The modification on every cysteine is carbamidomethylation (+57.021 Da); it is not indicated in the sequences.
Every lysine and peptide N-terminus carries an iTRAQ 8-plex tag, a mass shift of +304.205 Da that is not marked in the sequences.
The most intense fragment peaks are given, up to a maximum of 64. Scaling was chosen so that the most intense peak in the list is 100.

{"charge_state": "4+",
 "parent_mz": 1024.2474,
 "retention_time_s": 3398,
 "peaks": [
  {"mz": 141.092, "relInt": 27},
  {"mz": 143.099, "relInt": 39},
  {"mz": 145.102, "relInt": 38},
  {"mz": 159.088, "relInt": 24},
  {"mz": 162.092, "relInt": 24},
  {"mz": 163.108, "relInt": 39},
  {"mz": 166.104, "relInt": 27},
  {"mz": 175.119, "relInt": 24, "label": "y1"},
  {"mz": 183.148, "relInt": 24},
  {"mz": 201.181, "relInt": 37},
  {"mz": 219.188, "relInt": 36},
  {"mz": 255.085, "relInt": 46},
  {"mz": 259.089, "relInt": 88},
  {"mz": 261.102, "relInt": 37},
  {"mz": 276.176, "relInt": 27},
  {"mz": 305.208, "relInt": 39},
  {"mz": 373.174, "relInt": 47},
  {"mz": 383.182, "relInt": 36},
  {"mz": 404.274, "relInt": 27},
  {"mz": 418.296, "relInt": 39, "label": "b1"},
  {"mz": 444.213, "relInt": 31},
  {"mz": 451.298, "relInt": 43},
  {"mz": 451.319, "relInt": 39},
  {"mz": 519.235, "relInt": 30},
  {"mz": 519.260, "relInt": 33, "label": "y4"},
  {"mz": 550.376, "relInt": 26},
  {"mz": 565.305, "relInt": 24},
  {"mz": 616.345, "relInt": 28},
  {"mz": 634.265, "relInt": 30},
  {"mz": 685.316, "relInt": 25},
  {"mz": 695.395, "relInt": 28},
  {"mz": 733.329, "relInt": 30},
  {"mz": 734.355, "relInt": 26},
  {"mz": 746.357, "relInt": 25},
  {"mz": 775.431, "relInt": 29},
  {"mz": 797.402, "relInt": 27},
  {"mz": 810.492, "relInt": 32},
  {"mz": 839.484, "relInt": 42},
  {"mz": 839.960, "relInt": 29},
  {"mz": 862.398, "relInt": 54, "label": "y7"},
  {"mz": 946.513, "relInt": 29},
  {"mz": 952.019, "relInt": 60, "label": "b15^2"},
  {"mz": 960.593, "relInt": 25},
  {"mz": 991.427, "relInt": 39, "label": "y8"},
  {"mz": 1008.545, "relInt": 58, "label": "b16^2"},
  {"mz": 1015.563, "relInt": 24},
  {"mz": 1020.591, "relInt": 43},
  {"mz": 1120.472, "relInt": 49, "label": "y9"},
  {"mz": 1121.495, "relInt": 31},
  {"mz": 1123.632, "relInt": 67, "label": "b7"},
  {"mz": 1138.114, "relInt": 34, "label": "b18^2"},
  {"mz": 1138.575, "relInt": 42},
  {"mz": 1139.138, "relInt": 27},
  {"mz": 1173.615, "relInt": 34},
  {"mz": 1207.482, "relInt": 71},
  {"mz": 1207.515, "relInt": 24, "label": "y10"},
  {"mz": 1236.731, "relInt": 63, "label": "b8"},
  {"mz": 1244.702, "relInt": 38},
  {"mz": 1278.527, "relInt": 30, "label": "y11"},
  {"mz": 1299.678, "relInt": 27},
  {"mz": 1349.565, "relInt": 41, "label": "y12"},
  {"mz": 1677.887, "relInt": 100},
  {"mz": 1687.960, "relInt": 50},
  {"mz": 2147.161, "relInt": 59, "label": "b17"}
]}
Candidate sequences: {"LAQLQHQLPTNEPGALMQLVEEAASEEEVDQDTR": "90%"}
Modified residues: only the fixed ones; Formula: C166[13C]7H281N48[15N]O63S; Calculated monoisotopic mass: 4093.0217 Da; Precursor error: -14.9 ppm; Intensity explained: 28%; Backbone bonds with an ion: 15 of 33; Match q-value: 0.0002; Species: Arachis hypogaea; Residues whose order the peaks leave open: A2-Q7, P9-A15, L19-E22, E28-D30, Q31-T33

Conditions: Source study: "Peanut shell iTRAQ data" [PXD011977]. Organism: Arachis hypogaea. The sample: run type: fraction series; material: shell; extract: high-pH reversed-phase peptide fraction; itraq channels: mixed treatment conditions. For digestion, trypsin was used. These spectra were measured on TripleTOF 5600.